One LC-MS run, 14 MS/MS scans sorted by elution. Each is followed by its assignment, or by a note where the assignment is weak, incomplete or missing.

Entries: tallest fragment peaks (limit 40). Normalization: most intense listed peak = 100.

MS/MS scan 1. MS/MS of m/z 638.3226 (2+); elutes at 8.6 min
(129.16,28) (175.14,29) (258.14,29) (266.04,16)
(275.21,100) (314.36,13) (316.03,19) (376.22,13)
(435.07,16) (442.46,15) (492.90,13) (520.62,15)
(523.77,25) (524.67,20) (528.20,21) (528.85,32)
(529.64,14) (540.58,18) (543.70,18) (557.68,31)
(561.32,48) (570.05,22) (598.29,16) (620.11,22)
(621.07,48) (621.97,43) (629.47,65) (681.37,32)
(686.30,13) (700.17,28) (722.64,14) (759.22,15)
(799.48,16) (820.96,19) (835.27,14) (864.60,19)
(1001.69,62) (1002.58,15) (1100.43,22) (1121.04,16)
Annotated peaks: b2 at 275.21, parent-H2O++ at 629.47, y8 at 1001.69, y1 at 175.14, y9++ at 570.05, y6 at 799.48, y8 isotope at 1002.58, b3 at 376.22, y5 at 686.30
Proposed peptide: HHTTLITC[+57.0215]HR - very high, 99%
Mods: carbamidomethylation on C8
Molecular formula: C53H86N20O15S
Calculated monoisotopic mass: 1274.6302 Da
Precursor mass error: +0.3 ppm

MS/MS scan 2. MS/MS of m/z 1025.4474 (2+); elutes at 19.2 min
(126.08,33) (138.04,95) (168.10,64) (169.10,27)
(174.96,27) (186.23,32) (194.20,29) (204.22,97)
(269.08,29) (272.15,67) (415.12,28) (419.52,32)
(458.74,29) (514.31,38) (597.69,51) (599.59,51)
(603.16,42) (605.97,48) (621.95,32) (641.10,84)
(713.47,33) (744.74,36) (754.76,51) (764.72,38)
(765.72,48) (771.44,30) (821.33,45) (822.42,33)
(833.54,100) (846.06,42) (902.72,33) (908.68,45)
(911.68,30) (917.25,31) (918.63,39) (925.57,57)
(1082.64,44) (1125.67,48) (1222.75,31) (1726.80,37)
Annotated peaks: b6 at 641.10, y2 at 272.15, y1 at 174.96
Proposed peptide: SYSESSSTSSSESLNSSAPR - low, 60%

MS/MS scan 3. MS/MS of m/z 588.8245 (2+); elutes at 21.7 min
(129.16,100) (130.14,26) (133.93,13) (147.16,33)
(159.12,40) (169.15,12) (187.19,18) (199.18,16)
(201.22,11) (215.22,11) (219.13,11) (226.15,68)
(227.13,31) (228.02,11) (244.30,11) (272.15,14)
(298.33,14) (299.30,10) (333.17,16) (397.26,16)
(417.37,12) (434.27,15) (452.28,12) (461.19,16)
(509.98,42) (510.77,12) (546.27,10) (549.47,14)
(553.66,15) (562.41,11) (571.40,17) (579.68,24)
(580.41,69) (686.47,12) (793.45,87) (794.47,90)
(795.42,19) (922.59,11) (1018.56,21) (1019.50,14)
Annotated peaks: y1-H2O at 129.16, y6 at 793.45, y8++ at 509.98, y1 at 147.16, parent-H2O++ at 579.68, y8 at 1018.56, y2 at 333.17, y6++ at 397.26, y7++ at 461.19, y3 at 434.27, y8 isotope at 1019.50, b6-H2O at 562.41
Proposed peptide: ASPKPVYTWK - very high, 99%
Mods: none
Molecular formula: C57H85N13O14
Calculated monoisotopic mass: 1175.6339 Da
Precursor mass error: +0.5 ppm

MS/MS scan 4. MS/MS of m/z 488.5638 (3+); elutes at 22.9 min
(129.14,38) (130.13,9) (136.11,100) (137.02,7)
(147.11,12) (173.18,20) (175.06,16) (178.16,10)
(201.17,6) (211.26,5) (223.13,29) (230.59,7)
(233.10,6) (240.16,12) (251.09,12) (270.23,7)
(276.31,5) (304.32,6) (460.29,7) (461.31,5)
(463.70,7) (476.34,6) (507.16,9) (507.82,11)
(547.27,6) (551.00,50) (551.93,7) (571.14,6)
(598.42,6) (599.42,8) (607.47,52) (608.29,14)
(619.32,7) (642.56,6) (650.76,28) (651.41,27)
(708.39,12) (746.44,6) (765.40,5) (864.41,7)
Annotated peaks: Imm-Y at 136.11, y10++ at 607.47, y9++ at 551.00, a2 at 223.13, y11++ at 650.76, y1 at 175.06, b2 at 251.09, y8++ at 507.16, y3++ at 230.59, y7++ at 463.70, y3 at 460.29, b2-H2O at 233.10, y10-H2O++ at 598.42, y2 at 304.32
Proposed peptide: YSLSSYTSDRER - very high, 99%
Mods: none
Molecular formula: C61H94N18O24
Calculated monoisotopic mass: 1462.6688 Da
Precursor mass error: +0.5 ppm

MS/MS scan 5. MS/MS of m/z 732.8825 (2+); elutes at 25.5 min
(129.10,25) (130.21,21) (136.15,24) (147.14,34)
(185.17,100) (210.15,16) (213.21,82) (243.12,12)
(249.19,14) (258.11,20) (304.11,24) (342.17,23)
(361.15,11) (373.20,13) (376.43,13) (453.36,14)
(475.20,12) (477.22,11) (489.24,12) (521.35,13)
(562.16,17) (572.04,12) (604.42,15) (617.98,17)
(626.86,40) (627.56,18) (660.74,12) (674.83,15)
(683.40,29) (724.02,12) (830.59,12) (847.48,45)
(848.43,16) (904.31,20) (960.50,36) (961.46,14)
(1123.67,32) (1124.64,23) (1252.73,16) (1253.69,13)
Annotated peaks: b7 at 847.48, y8 at 960.50, y9 at 1123.67, Imm-Y at 136.15, b3 at 342.17, y9 isotope at 1124.64, y2-H2O at 258.11, b5 at 562.16, b7 isotope at 848.43, y8 isotope at 961.46, parent-H2O++ at 724.02, a4 at 477.22
Proposed peptide: LDIYGERRDATR - high, 90%
Mods: none
Molecular formula: C61H101N21O21
Calculated monoisotopic mass: 1463.7481 Da
Precursor mass error: +1.6 ppm

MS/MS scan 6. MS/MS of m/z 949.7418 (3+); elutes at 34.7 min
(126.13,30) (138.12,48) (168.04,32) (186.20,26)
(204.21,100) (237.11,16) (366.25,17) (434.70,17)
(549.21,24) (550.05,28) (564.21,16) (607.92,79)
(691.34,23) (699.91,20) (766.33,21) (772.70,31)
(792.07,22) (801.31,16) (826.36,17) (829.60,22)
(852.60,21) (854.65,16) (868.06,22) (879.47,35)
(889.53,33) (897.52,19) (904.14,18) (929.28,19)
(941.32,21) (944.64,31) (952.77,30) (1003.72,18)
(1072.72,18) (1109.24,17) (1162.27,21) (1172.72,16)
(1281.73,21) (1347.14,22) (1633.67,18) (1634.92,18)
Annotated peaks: b11++ at 607.92, b14++ at 772.70, a2 at 186.20, b7-H2O at 766.33, b20++ at 1072.72, y18++ at 1003.72, y8 at 904.14, y15 at 1633.67, b22++ at 1172.72
Proposed peptide: RGGEERVGEEDEEAAEAEAEAEEAER - high, 90%
Mods: none
Molecular formula: C111H175N35O53
Calculated monoisotopic mass: 2846.2074 Da
Precursor mass error: -1.4 ppm

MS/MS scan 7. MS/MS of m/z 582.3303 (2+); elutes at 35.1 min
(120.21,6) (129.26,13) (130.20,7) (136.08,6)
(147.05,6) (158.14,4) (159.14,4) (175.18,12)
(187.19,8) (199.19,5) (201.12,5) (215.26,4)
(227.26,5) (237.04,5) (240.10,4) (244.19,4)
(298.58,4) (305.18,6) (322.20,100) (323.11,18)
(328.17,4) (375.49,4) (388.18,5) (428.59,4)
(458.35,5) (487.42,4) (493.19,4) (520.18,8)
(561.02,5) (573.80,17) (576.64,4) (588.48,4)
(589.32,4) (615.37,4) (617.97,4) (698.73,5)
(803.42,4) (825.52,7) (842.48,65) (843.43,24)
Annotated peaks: y2 at 322.20, b8 at 842.48, b8 isotope at 843.43, a1 at 129.26, y1 at 175.18, b8-NH3 at 825.52, y2-NH3 at 305.18, Imm-F at 120.21, b2-NH3 at 227.26, b2 at 244.19, y1-NH3 at 158.14
Proposed peptide: RSGTLVIDFR - low, 50%

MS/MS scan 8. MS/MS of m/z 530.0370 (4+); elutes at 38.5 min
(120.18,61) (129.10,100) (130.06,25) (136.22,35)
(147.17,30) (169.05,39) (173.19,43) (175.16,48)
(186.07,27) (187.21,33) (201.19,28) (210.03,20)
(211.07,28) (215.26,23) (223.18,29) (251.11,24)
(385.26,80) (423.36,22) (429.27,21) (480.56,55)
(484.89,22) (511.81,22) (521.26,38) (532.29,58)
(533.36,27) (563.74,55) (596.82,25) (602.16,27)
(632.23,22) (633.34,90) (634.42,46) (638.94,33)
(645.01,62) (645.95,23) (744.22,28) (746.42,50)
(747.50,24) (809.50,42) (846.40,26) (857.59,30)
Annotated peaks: y5 at 633.34, y3 at 385.26, y16+++ at 645.01, Imm-F at 120.18, y4 at 532.29, y14+++ at 563.74, y6 at 746.42, y1 at 175.16, y5 isotope at 634.42, b2-NH3 at 169.05, y15+++ at 602.16, y4 isotope at 533.36, b2 at 186.07, y6 isotope at 747.50, b4++ at 215.26, b9++ at 484.89, b4 at 429.27
Proposed peptide: GQKDNRPGDKFQLTFPLR - very high, 99%
Mods: none
Molecular formula: C94H149N29O27
Calculated monoisotopic mass: 2116.1178 Da
Precursor mass error: +0.5 ppm

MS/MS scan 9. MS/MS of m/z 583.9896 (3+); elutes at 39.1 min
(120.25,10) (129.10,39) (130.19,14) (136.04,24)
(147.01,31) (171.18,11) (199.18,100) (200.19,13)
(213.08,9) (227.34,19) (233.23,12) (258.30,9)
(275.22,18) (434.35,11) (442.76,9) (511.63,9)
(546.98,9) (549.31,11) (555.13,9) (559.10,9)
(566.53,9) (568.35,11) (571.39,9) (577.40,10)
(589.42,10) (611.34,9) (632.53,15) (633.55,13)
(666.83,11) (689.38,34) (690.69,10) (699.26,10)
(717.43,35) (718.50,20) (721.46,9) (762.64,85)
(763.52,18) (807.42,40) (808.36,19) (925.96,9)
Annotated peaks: a2 at 199.18, y12++ at 762.64, y1-H2O at 129.10, y6 at 717.43, y1 at 147.01, y6 isotope at 718.50, b2 at 227.34, y2 at 275.22, y10++ at 632.53, Imm-F at 120.25, y9++ at 559.10
Proposed peptide: LIFLFRQDPSEEKK - high, 90%
Mods: none
Molecular formula: C81H128N20O23
Calculated monoisotopic mass: 1748.9461 Da
Precursor mass error: +0.5 ppm

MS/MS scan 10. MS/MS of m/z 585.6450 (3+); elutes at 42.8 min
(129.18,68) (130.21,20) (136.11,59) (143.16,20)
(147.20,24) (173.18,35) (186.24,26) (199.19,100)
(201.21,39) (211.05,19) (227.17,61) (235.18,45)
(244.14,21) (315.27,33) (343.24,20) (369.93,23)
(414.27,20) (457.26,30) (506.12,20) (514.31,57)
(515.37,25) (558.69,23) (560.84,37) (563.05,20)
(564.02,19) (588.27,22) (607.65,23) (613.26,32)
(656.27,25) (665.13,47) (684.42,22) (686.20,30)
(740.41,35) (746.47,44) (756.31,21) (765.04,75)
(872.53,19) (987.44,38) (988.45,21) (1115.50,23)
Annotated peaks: a2 at 199.19, y13++ at 765.04, b2 at 227.17, y11++ at 665.13, y8 at 987.44, y4 at 457.26, y6 at 686.20, y11-NH3++ or y11-H2O++ at 656.27, y9 at 1115.50, y9++ at 558.69, y10++ at 607.65, y8 isotope at 988.45, y13-NH3++ or y13-H2O++ at 756.31, y3 at 343.24, y7 at 872.53
Proposed peptide: LLTVNVKDWNDNAPR - very high, 99%
Mods: none
Molecular formula: C77H123N23O24
Calculated monoisotopic mass: 1753.9111 Da
Precursor mass error: +1.2 ppm

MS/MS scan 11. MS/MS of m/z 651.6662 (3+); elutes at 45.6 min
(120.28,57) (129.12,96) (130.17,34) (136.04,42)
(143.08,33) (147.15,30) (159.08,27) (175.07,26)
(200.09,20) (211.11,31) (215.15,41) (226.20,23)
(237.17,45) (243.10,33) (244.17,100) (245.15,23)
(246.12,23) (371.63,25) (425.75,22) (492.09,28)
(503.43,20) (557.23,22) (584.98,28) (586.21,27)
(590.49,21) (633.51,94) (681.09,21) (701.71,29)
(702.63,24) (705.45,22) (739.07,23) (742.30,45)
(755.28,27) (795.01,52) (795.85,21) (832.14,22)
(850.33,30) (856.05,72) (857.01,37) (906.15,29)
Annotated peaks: y15++ at 856.05, y6 or b6 at 742.30, a2 at 215.15, b2 at 243.10, y9++ at 492.09, Imm-W at 159.08, y1 at 175.07, b6++ or y6++ at 371.63, y2 at 246.12
Proposed peptide: LEVEDRDLPGSPNWVAR - high, 90%
Mods: none
Molecular formula: C85H133N25O28
Calculated monoisotopic mass: 1951.9752 Da
Precursor mass error: +0.8 ppm

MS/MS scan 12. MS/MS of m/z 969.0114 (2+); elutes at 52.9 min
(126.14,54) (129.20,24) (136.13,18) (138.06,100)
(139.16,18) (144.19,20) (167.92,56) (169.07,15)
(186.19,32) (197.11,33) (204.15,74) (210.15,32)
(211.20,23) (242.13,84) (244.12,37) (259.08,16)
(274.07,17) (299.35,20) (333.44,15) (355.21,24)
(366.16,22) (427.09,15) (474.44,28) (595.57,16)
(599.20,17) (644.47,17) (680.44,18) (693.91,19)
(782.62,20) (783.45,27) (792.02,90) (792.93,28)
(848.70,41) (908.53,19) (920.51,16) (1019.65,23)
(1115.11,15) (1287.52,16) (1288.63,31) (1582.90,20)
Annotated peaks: y14++ at 792.02, b2 at 242.13, y15++ at 848.70, y4 at 474.44, b3 at 355.21, y9 or b9 at 1019.65, y14 at 1582.90, y12++ at 693.91, y11++ at 644.47, y11 at 1287.52
Proposed peptide: IQLPVVMHTEAEDVSLR - high, 90%
Mods: none
Molecular formula: C84H141N23O27S
Calculated monoisotopic mass: 1936.0088 Da
Precursor mass error: -0.3 ppm

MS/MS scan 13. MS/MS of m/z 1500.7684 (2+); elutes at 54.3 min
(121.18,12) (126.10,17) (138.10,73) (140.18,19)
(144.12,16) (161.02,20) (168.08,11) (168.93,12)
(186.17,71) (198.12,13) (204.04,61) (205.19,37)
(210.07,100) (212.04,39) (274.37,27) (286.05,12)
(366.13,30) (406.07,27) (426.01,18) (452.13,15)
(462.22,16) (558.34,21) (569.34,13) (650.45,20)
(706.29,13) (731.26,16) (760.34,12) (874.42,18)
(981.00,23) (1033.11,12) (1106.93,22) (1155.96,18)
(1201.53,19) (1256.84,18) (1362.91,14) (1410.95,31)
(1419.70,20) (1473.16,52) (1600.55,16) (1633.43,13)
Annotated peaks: y5 at 558.34, y28++ at 1419.70, b11 at 1201.53, y25++ at 1256.84, y12 at 1155.96, b5-NH3 at 569.34
Proposed peptide: YNPNPDQSVSVTVTTNQAAPSSIALVQAK - low, 60%

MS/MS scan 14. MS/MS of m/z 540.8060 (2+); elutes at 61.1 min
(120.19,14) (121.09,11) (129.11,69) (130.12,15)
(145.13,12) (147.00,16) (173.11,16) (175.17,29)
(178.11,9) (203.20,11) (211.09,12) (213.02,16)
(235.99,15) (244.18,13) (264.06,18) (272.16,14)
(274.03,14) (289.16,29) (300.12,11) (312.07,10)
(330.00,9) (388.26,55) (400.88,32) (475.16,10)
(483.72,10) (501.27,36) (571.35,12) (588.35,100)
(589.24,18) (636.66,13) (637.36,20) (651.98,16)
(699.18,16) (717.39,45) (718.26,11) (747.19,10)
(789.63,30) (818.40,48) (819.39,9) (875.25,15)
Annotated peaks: no assignments
Proposed peptide: none found

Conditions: The origin of the sample is Homo sapiens. Experimental condition: material: cerebrospinal fluid; time: first demyelinating attack. enzyme=trypsin. Source instrument: Orbitrap Fusion. Fragment masses are of low resolution, good to about 0.5 m/z.